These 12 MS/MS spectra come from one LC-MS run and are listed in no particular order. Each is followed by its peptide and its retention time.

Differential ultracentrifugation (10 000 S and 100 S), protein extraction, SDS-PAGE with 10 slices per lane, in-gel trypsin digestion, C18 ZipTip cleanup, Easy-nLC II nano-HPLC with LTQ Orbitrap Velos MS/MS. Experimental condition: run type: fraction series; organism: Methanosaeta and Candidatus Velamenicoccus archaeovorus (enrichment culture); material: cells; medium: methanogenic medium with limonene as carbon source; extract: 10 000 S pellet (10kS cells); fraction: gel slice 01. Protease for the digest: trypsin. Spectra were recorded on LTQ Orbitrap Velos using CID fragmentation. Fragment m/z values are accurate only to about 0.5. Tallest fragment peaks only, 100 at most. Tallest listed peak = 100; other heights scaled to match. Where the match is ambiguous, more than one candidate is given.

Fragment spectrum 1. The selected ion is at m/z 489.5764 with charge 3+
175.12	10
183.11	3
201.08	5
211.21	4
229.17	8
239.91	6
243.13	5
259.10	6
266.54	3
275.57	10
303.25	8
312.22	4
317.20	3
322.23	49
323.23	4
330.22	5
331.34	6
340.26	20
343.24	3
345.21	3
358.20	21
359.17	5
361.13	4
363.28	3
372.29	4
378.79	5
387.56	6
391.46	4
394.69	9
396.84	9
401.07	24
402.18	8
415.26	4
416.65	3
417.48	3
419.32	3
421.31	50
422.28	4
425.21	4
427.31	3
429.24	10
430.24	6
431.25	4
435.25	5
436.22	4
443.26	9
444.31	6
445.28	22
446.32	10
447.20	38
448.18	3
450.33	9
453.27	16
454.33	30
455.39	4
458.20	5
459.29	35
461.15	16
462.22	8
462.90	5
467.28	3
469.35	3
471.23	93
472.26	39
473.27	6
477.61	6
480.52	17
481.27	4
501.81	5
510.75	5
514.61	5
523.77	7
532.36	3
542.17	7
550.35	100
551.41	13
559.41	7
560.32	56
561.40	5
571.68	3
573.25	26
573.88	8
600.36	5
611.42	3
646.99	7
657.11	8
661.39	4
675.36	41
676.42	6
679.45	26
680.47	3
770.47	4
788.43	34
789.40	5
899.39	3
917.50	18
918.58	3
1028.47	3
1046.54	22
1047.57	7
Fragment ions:
ion	m/z
y1	175.12
y2	322.23
y3	421.31
y4	550.35
y5	679.45
y5++	340.26
y6++	396.84
y7++	454.33
b4	447.20
b5	560.32
b6	675.36
b7	788.43
b7++	394.69
b8	917.50
b8++	459.29
b9	1046.54
b10++	573.25
y5-H2O	661.39
y7-H2O++	445.28
b4-H2O	429.24
b7-H2O	770.47
b8-H2O++	450.33
y3 iso1	422.28
b4 iso1	448.18
y4 iso1	551.41
b5 iso1	561.40
b6 iso1	676.42
y5 iso1	680.47
b7 iso1	789.40
b8 iso1	918.58
b9 iso1	1047.57
Interpretation: GPYEIDLEEVFR, near certain
Recorded at 72.0 min

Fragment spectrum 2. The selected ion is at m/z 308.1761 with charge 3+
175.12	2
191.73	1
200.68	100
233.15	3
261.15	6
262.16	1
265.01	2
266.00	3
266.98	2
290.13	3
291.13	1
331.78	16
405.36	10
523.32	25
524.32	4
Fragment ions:
ion	m/z
y3++	200.68
y5++	331.78
y6++	405.36
b2	261.15
b4	523.32
a2	233.15
b4 iso1	524.32
Interpretation: LFFDPKR, near certain
Recorded at 36.2 min

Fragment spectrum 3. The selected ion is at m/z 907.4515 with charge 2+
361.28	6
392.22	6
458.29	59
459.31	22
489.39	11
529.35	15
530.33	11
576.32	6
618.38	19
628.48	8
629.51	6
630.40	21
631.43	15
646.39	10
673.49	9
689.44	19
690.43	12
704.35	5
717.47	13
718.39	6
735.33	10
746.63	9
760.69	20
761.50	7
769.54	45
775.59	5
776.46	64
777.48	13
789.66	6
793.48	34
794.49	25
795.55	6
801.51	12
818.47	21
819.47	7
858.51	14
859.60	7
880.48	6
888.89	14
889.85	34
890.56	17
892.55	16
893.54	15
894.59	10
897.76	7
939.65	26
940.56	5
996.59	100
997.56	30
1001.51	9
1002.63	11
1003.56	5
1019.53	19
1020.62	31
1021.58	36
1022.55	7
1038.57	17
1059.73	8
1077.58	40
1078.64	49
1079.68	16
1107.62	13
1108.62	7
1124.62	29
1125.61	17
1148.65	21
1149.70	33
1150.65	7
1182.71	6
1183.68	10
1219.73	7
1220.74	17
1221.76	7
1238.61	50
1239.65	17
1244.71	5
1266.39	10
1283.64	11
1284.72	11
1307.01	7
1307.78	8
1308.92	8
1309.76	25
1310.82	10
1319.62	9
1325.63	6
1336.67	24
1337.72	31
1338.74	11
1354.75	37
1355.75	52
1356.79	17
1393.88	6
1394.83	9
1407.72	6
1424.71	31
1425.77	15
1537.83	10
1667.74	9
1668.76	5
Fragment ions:
ion	m/z
y3	361.28
y4	489.39
y5	618.38
y6	689.44
y7	776.46
y8	939.65
y9	996.59
y10	1124.62
y11	1238.61
y12	1309.76
y13	1424.71
y14	1537.83
y14++	769.54
b5	576.32
b6	690.43
b7	818.47
b9	1038.57
b12	1325.63
b15	1667.74
y13-NH3	1407.72
b6-NH3	673.49
b7-NH3	801.51
b8-NH3	858.51
b9-H2O	1020.62
b12-H2O	1307.78
y10-NH3 or b10-H2O	1107.62
y7 iso1	777.48
b7 iso1	819.47
b8-NH3 iso1	859.60
y8 iso1	940.56
y9 iso1	997.56
y11 iso1	1239.65
b12-H2O iso1	1308.92
y12 iso1	1310.82
y13 iso1	1425.77
b15 iso1	1668.76
Interpretation: LYLDANQGYSAEQTLK, near certain
Recorded at 46.2 min

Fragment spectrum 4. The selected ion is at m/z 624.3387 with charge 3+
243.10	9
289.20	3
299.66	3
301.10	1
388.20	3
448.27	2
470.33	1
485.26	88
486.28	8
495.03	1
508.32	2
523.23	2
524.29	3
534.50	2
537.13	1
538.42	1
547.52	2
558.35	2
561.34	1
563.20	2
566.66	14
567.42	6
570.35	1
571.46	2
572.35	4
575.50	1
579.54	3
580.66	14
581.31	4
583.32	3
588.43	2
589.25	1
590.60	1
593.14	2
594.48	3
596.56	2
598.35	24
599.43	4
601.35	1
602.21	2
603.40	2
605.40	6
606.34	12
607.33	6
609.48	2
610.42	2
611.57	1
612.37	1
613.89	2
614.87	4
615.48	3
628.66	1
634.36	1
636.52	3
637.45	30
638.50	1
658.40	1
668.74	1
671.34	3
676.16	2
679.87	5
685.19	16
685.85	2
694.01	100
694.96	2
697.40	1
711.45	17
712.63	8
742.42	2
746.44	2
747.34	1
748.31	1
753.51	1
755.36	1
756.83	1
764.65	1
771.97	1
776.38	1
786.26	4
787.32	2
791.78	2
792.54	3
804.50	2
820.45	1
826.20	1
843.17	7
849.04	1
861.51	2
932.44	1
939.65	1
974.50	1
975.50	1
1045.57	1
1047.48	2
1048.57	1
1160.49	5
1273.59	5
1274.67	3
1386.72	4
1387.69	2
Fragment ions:
ion	m/z
y3	289.20
y4	388.20
y5	485.26
y5++	243.10
y6	598.35
y6++	299.66
y7	711.45
y16++	843.17
b10	1047.48
b11	1160.49
b12	1273.59
b12++	637.45
b13	1386.72
b13++	694.01
y12-H2O++	610.42
b13-H2O++ or b13-NH3++	685.19
y5 iso1	486.28
y6 iso1	599.43
b10 iso1	1048.57
b12 iso1	1274.67
b13 iso1	1387.69
Interpretation: DANFGEGLKDILLPVGGR, near certain
Recorded at 73.0 min

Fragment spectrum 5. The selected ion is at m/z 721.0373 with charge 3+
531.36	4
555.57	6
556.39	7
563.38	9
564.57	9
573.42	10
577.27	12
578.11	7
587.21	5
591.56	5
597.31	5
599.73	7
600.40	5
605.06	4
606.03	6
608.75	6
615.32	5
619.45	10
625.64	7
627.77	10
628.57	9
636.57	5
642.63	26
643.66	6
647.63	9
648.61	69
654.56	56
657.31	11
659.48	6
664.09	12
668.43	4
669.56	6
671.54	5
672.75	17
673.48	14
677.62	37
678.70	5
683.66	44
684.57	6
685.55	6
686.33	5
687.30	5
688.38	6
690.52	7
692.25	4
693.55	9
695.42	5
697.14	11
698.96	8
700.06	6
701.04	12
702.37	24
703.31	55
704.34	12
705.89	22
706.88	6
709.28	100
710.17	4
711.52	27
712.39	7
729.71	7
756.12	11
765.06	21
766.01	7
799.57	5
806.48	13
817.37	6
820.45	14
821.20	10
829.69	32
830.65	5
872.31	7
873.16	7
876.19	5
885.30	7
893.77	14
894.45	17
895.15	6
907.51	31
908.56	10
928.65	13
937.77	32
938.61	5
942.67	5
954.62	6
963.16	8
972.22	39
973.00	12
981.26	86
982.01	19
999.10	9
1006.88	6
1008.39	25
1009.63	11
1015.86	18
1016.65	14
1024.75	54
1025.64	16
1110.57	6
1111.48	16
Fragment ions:
ion	m/z
y8	806.48
y9	907.51
y11++	573.42
y15++	765.06
y16++	829.69
y18++	937.77
y19++	981.26
y19+++	654.56
y20++	1024.75
y20+++	683.66
b8	817.37
b11++	577.27
b12++	627.77
y7-NH3	702.37
y10 or b20++	1008.39
y9 iso1	908.56
Interpretation: ISSSEEAIKAHTTSTVAATEK, near certain
Recorded at 27.1 min

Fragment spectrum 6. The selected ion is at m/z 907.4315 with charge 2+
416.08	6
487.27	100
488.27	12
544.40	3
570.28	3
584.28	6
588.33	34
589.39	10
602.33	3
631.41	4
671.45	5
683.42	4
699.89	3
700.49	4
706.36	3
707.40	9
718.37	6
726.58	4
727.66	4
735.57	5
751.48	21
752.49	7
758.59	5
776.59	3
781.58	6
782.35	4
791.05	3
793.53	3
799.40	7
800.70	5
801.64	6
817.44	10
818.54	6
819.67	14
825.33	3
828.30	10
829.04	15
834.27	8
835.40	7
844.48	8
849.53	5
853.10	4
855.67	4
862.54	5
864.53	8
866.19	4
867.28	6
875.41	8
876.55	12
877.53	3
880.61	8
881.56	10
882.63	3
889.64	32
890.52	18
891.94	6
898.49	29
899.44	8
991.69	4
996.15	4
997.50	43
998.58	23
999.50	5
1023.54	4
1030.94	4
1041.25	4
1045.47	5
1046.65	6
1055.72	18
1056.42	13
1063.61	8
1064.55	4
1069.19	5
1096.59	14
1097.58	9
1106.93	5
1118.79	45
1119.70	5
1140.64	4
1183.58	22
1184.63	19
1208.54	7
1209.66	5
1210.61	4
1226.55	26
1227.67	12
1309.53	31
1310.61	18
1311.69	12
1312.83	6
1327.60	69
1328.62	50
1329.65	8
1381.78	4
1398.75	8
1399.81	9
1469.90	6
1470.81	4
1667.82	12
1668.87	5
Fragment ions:
ion	m/z
y4	487.27
y5	588.33
y6	751.48
y8	997.50
y9	1096.59
y10	1183.58
y11	1311.69
y12	1398.75
y12++	699.89
y14++	828.30
b6	631.41
b7	718.37
b8	817.44
b10	1063.61
b11	1226.55
b12	1327.60
b15	1667.82
y5-H2O	570.28
b8-H2O	799.40
b10-H2O	1045.47
b11-H2O	1208.54
b12-H2O	1309.53
y4 iso1	488.27
y5 iso1	589.39
y6 iso1	752.49
b8 iso1	818.54
y8 iso1	998.58
b10 iso1	1064.55
y9 iso1	1097.58
y10 iso1	1184.63
b11 iso1	1227.67
y11 iso1	1312.83
b12 iso1	1328.62
b15 iso1	1668.87
Interpretation: SAWASQSVVM(ox)YTPGWK, near certain
Recorded at 53.2 min

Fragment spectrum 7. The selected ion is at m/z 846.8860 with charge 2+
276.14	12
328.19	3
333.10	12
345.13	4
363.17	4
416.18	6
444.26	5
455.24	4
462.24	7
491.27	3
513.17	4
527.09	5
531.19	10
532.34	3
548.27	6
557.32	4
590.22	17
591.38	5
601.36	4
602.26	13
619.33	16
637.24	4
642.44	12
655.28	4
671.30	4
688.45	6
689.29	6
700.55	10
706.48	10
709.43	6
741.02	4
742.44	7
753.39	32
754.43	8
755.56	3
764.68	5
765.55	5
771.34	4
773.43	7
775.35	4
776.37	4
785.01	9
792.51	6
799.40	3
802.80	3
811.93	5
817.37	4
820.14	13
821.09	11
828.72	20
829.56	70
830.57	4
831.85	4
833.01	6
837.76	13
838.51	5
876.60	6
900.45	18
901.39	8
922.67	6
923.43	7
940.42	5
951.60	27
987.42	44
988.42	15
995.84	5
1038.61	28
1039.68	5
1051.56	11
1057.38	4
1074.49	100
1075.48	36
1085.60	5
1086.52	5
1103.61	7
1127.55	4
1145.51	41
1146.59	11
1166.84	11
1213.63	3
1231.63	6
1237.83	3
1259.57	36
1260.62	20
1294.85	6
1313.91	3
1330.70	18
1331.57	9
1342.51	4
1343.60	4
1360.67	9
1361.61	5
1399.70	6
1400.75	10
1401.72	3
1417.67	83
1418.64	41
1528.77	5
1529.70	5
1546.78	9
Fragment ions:
ion	m/z
y2	333.10
y3	462.24
y4	590.22
y5	753.39
y6	900.45
y7	987.42
y8	1074.49
y9	1145.51
y10	1259.57
y11	1330.70
y12	1417.67
y12++	709.43
y13++	773.43
b2	276.14
b3	363.17
b5	548.27
b6	619.33
b9	940.42
b10	1103.61
b11	1231.63
b12	1360.67
b13	1546.78
y3-H2O	444.26
y8-NH3	1057.38
y9-H2O	1127.55
y12-H2O	1399.70
y12-H2O++	700.55
b3-H2O	345.13
b4-H2O	416.18
b5-NH3	531.19
b6-H2O	601.36
b6-NH3	602.26
b7-NH3	689.29
b8-H2O	775.35
b8-NH3	776.37
b9-NH3	923.43
b10-NH3	1086.52
b12-H2O	1342.51
b12-NH3	1343.60
b13-NH3	1529.70
precursor-H2O++	837.76
b5-NH3 iso1	532.34
y5 iso1	754.43
y6 iso1	901.39
y7 iso1	988.42
y8 iso1	1075.48
y9 iso1	1146.59
y10 iso1	1260.62
y11 iso1	1331.57
b12 iso1	1361.61
y12 iso1	1418.64
Interpretation: FQSANASSFYQEWK, near certain
Recorded at 50.1 min

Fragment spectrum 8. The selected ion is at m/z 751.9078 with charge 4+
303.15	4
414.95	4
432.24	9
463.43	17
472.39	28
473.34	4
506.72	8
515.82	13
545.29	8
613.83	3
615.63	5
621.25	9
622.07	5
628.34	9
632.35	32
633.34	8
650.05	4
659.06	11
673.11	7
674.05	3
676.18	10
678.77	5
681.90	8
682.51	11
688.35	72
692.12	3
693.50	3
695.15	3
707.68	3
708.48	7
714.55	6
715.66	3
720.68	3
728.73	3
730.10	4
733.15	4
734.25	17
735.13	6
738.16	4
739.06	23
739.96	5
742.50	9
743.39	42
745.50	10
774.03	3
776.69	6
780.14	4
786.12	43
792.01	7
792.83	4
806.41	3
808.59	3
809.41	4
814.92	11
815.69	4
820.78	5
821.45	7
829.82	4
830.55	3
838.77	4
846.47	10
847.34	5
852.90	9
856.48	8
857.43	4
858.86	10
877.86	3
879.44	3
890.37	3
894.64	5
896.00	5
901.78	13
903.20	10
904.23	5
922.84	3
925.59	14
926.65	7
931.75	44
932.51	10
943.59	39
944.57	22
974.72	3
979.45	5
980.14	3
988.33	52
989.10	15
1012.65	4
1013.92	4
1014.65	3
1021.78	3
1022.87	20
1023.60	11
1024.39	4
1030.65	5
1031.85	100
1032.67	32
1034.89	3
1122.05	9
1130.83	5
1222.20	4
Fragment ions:
ion	m/z
y2	303.15
y3	432.24
y4	545.29
y5	632.35
y6	745.50
y7	846.47
y8	943.59
y8++	472.39
y9	1030.65
b15++	903.20
b16++	931.75
b17++	988.33
b18++	1031.85
b18+++	688.35
b23+++	858.86
b24+++	901.78
y8-H2O	925.59
b5-H2O	628.34
b6-NH3	742.50
y9++ or b13-H2O+++	515.82
y5 iso1	633.34
y7 iso1	847.34
y8-H2O iso1	926.65
y8 iso1	944.57
Interpretation: QFLEQLQKPHVDVIEGLSPTISIEQR, near certain
Recorded at 65.6 min

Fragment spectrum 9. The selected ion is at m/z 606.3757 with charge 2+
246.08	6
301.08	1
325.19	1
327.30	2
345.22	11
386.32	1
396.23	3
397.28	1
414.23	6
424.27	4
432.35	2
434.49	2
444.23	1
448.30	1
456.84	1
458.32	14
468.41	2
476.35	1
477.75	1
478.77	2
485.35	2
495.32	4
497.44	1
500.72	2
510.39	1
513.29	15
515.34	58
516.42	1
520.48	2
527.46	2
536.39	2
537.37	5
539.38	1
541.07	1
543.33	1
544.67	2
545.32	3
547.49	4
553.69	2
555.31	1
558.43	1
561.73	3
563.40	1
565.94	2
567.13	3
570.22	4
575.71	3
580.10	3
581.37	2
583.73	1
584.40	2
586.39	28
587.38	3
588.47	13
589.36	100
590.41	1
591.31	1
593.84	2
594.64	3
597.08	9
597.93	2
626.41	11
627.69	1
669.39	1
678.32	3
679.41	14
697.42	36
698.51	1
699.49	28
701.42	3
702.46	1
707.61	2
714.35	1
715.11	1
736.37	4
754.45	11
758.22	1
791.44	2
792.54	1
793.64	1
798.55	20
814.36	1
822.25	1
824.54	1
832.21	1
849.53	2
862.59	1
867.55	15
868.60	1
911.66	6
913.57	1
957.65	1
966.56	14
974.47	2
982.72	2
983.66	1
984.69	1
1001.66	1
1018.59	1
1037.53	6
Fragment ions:
ion	m/z
y2	246.08
y3	345.22
y4	458.32
y5	515.34
y6	586.39
y7	699.49
y8	798.55
y9	911.66
y11++	527.46
b5	414.23
b6	513.29
b7	626.41
b8	697.42
b9	754.45
b10	867.55
b11	966.56
b12	1037.53
b5-H2O	396.23
b6-H2O	495.32
b8-H2O	679.41
b9-H2O	736.37
b10-H2O	849.53
y5 iso1	516.42
y6 iso1	587.38
b8 iso1	698.51
b10 iso1	868.60
Interpretation: ASAALVLAGLVAR, near certain
Recorded at 62.7 min

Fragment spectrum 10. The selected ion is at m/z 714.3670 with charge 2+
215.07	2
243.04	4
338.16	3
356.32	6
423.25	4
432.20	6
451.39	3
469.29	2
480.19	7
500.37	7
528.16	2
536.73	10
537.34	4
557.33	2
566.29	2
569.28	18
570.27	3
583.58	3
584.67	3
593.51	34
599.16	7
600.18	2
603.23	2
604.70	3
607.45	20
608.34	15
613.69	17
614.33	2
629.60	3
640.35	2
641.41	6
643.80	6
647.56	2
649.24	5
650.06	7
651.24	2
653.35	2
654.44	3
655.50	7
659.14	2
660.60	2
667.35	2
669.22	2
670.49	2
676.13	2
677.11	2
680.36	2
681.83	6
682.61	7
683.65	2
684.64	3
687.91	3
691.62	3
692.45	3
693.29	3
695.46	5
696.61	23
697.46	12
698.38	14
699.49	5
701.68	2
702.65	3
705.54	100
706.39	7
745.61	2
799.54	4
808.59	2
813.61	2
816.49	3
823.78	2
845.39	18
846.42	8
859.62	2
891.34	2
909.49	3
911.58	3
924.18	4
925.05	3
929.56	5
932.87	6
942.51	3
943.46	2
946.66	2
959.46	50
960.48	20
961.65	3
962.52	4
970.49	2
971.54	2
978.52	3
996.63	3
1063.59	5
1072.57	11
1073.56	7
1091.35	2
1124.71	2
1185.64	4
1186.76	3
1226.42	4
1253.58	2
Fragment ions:
ion	m/z
y3	432.20
y4	569.28
y5	698.38
y6	845.39
y6++	423.25
y7	959.46
y8	1072.57
y8++	536.73
y9	1185.64
y9++	593.51
b3	356.32
b4	469.29
b8	996.63
b10	1253.58
y5-H2O	680.36
y7-NH3	942.51
b3-H2O	338.16
b4-H2O	451.39
b5-NH3	566.29
b8-H2O	978.52
a2	215.07
precursor-H2O++	705.54
y4 iso1	570.27
y5 iso1	699.49
y6 iso1	846.42
y7-NH3 iso1	943.46
y7 iso1	960.48
y8 iso1	1073.56
y9 iso1	1186.76
Interpretation: EILINFEHQER, near certain
Recorded at 43.4 min

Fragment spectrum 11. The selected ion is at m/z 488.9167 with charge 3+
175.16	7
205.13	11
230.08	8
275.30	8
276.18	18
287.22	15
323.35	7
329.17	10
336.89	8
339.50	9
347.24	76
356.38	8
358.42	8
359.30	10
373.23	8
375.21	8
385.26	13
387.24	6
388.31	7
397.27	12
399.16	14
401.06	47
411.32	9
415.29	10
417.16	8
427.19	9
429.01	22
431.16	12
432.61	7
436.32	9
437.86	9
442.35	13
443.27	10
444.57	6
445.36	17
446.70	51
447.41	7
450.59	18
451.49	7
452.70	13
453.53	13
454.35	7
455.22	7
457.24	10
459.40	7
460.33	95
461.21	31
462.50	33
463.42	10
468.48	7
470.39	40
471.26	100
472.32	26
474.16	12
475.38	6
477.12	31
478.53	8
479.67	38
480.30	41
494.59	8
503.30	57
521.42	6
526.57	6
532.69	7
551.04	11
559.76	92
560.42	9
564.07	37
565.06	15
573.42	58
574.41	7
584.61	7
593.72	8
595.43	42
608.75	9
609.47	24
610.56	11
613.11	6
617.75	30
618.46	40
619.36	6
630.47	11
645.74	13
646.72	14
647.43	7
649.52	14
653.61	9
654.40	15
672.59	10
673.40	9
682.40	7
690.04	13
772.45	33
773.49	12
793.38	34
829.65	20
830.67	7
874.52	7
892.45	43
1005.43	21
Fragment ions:
ion	m/z
y1	175.16
y2	276.18
y3	347.24
y4	460.33
y5	573.42
y5++	287.22
y6	672.59
y6++	336.89
b7	793.38
b7++	397.27
b8	892.45
b8++	446.70
b9	1005.43
b9++	503.30
b10++	559.76
b11++	595.43
b7-H2O++	388.31
b8-H2O++	437.86
y4 iso1	461.21
y5 iso1	574.41
Interpretation: M(ox)TDSNLDVLLATR, near certain
Recorded at 53.1 min

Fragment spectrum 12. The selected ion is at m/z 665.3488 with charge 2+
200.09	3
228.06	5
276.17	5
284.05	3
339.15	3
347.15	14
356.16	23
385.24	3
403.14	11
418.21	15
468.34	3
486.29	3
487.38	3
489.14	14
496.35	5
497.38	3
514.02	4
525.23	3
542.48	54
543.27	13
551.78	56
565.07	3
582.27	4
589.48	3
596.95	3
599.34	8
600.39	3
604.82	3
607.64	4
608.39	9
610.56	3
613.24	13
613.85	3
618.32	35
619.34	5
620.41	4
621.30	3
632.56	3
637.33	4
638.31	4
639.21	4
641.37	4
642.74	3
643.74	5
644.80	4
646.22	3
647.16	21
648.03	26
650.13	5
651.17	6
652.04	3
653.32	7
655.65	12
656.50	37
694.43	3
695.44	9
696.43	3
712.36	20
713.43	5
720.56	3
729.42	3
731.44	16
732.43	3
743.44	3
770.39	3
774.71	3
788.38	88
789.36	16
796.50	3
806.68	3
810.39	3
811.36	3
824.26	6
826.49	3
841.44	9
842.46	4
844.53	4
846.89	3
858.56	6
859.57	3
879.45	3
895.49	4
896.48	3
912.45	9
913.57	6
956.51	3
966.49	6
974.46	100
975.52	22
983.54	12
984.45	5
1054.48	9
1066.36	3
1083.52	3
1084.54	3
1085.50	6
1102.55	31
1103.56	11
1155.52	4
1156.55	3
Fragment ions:
ion	m/z
y2	276.17
y3	347.15
y4	418.21
y5	489.14
y6	618.32
y7	731.44
y8	788.38
y9	974.46
y10	1102.55
y10++	551.78
y11++	608.39
b2	228.06
b3	356.16
b6	712.36
b7	841.44
b8	912.45
b9	983.54
b10	1054.48
b11	1155.52
y8-H2O	770.39
y9-H2O	956.51
y10-NH3	1085.50
b3-NH3	339.15
b4-NH3	525.23
b5-NH3	582.27
b6-H2O	694.43
b8-NH3	895.49
b9-NH3	966.49
a2	200.09
precursor-H2O++	656.50
y6 iso1	619.34
y7 iso1	732.43
y8 iso1	789.36
b7 iso1	842.46
b8-NH3 iso1	896.48
b8 iso1	913.57
y9 iso1	975.52
b9 iso1	984.45
y10 iso1	1103.56
b11 iso1	1156.55
Interpretation: NLQWGIEAAATR, near certain
Recorded at 47.6 min